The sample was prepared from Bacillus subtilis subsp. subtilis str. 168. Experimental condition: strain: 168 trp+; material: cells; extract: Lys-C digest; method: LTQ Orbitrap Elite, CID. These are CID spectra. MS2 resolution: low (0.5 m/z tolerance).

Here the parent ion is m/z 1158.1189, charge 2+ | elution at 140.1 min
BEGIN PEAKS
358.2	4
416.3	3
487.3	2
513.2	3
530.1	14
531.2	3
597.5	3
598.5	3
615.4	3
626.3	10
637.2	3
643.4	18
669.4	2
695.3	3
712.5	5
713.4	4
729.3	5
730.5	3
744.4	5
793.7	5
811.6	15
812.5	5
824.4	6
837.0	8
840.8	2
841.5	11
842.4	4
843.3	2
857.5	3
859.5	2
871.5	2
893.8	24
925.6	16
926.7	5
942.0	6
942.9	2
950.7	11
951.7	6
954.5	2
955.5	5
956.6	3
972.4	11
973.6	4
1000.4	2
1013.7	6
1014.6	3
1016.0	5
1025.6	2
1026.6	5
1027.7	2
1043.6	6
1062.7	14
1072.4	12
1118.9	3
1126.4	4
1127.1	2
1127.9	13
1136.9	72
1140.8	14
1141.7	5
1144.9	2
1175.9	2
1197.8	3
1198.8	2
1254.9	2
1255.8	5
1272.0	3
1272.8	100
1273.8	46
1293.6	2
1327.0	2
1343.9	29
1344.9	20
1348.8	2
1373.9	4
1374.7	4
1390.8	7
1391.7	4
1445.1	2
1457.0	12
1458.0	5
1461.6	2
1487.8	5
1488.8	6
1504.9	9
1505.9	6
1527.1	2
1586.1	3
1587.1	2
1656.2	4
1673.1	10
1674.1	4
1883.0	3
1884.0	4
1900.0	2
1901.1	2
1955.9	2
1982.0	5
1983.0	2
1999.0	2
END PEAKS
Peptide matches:
1. [Carbamyl]-EIEDISELAPLHNPANIVGIK: 0.85
2. something unlisted: 0.15
PTMs: carbamylation on the N-terminus
Molecular formula: C102H167N27O34
Theoretical neutral mass: 2314.2169 Da
Error: +2.8 ppm
Explained intensity: 68%
From protein: Acetate kinase (ackA, P37877)
Organism: Bacillus subtilis
Neutral mass: 2314.223 Da
Order not shown by the fragments: I2-D4, P14-I17, G19-K21
Matched peaks: {"416.3": "y4+", "530.1": "b4+", "531.2": "b4+ M+1", "615.4": "a5+", "626.3": "b5-NH3+ or y6-NH3+", "637.2": "y12++", "643.4": "b5+ or y6+", "712.5": "b6-H2O+", "729.3": "y14++", "811.6": "y8+", "812.5": "y8+ M+1", "837.0": "y16++ or b15++", "841.5": "b7-H2O+", "842.4": "b7-H2O+ M+1", "859.5": "b7+", "893.8": "y17++", "925.6": "y9+", "926.7": "y9+ M+1", "950.7": "b17++", "954.5": "b8-H2O+", "972.4": "b8+", "973.6": "b8+ M+1", "1025.6": "b9-H2O+", "1043.6": "b9+", "1062.7": "y10+", "1072.4": "y20++", "1140.8": "b10+", "1141.7": "b10+ M+1", "1175.9": "y11+", "1254.9": "y12-H2O+", "1255.8": "y12-NH3+", "1272.8": "y12+", "1273.8": "y12+ M+1", "1327.0": "y13-NH3+", "1343.9": "y13+", "1344.9": "y13+ M+1", "1390.8": "b12+", "1391.7": "b12+ M+1", "1457.0": "y14+", "1458.0": "y14+ M+1", "1487.8": "b13-NH3+", "1504.9": "b13+", "1505.9": "b13+ M+1", "1586.1": "y15+", "1587.1": "y15+ M+1", "1673.1": "y16+", "1674.1": "y16+ M+1", "1900.0": "b17+", "1982.0": "b18-NH3+", "1983.0": "b18-NH3+ M+1", "1999.0": "b18+"}